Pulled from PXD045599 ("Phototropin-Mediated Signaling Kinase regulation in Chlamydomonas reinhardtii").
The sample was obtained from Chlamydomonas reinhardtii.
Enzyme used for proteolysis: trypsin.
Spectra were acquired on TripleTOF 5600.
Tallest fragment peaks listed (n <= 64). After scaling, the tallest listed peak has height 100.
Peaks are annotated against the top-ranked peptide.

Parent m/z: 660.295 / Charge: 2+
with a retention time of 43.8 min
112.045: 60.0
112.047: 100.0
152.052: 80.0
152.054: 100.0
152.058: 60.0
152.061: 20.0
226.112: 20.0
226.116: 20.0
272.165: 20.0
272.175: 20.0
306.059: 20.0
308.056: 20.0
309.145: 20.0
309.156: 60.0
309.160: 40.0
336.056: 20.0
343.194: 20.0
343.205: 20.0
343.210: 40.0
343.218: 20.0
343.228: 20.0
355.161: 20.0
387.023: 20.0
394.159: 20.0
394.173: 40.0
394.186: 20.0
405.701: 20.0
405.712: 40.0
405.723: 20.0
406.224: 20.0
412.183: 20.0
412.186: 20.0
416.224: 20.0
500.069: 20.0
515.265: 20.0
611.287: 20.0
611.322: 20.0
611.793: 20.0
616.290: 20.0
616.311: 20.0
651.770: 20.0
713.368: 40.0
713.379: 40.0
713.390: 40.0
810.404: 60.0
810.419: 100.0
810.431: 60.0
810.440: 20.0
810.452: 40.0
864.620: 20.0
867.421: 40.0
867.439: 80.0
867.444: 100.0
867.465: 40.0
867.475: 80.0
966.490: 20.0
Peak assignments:
y2 +PR: 272.175
y3 +A: 343.210
y5 +GD: 515.265
y6 +T: 616.311
y7 +P: 713.368
y8 +P: 810.404
y8²⁺: 405.712
y9 +G: 867.439
y10 +V: 966.490
b3-H2O: 336.056
b4-H3PO4: 355.161
b5-H3PO4: 412.183
parent-H3PO4²⁺: 611.287
parent-NH3²⁺: 651.770
parent-H3PO4²⁺+i: 611.793
Putative IDs: {"EGS(+79.97)VGPPTGDAPR": 0.99}
Molecular formula: C51H83N16O23P
Matched intensity: 23%
Protein match: RRM domain-containing protein (CHLRE_12g553750v5, A0A2K3D5Y8)
Position in protein: 60-72
Precursor neutral mass: 1318.575 Da
Residues whose order the peaks leave open: E1-S3, G9-D10, P12-R13